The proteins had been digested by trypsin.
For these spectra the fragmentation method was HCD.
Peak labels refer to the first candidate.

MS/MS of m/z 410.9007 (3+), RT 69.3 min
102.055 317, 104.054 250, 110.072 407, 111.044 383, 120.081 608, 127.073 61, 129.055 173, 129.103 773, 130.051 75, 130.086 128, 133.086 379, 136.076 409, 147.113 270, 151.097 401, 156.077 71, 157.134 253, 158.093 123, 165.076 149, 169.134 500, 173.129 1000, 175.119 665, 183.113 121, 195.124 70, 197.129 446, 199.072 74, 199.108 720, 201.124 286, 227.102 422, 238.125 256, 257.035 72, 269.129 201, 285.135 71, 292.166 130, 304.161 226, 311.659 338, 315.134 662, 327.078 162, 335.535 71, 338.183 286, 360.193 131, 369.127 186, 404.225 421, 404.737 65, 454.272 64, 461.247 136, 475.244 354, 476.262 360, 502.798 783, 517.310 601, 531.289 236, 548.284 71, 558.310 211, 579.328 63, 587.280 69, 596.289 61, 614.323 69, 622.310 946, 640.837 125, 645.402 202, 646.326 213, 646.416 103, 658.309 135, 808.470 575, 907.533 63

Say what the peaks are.
502.798 y8²⁺; 199.108 a2; 175.119 y1; 517.310 y4; 808.470 y6; 227.102 b2; 404.225 y3; 136.076 imm Y; 102.055 imm E; 558.310 y9-H2O²⁺; 645.402 y5; 360.193 internal PVY; 158.093 y1-NH3; 335.535 y8³⁺; 404.737 y6²⁺; 454.272 y7²⁺; 907.533 y7

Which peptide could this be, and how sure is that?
{"PEPVYKLTQR": 0.99}